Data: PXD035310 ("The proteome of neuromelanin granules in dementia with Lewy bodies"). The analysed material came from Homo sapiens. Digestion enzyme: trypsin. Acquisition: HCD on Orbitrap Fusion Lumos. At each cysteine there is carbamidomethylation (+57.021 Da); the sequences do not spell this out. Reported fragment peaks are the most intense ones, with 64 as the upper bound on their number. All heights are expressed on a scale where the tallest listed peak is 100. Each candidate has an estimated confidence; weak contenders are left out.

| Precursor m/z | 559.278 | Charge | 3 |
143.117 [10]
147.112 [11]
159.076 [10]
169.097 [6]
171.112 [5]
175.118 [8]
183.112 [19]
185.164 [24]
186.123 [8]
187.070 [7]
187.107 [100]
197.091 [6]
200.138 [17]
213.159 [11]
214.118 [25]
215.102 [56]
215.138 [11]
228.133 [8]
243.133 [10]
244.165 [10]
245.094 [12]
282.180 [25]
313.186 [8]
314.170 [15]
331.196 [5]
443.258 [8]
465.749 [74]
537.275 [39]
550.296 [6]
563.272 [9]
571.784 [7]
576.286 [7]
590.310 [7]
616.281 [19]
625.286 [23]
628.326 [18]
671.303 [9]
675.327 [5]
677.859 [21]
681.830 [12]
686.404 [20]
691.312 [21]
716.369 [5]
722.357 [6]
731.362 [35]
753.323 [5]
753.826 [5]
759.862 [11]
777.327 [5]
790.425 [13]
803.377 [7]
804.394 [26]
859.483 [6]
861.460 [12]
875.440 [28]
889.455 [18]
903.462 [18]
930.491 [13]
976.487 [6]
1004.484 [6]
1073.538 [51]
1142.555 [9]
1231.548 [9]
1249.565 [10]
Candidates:
- DVVICP(+15.99)DASLEDAKK	low, 50%
Marked peaks: 187.107 is a2, 215.102 is b2, 731.362 is y13++, 625.286 is y11++, 616.281 is y11-H2O++, 314.170 is b3, 790.425 is y7, 681.830 is y12++, 861.460 is y8, 147.112 is y1, 1249.565 is y11, 1231.548 is y11-H2O, 443.258 is y4-H2O, 590.310 is y5, 722.357 is y13-H2O++, 976.487 is y9, 197.091 is b2-H2O